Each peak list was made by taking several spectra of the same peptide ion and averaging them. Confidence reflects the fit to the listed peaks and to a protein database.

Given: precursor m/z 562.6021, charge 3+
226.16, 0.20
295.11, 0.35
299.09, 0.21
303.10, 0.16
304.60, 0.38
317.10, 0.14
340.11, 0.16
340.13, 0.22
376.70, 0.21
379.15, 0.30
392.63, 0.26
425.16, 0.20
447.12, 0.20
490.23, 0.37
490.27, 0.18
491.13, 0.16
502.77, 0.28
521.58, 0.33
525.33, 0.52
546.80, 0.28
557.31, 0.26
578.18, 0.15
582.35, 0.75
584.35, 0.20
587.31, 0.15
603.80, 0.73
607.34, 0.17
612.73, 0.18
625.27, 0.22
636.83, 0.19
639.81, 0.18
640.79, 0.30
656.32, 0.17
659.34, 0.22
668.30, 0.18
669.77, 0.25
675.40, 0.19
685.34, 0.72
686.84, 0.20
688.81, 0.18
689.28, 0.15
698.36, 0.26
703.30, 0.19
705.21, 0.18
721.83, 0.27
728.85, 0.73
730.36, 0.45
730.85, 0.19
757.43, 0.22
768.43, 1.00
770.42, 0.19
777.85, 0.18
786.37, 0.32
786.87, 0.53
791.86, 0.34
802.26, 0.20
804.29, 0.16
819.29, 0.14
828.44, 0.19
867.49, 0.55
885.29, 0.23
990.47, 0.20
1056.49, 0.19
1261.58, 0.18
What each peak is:
ion	m/z
y5+	525.33
y6+ +G	582.35
y7+ +W	768.43
y8+ +V	867.49
y9++ +H	502.77
y11++ +DS	603.80
y12++ +Y	685.34
y13++ +S	728.85
y14++ +N[+0.9840]	786.37
b3+ +NN[+0.9840]S	317.10
y14-NH3++	777.85
b3-H2O+	299.09
b7-NH3+	802.26
internal DSH	340.11
y14++ isotope	786.87
Ranking:
- NN[+0.9840]SYDSHVWGPLPAK - 0.85
- N[+0.9840]NSYDSHVWGPLPAK - 0.15
Too few site-determining ions to place the modification firmly.
Mods: deamidation on N2
Formula: C76H108N20O24
Calculated monoisotopic mass: 1684.7845 Da
Matched intensity: 39%

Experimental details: The sample derives from Zea mays. Acquired with CID fragmentation.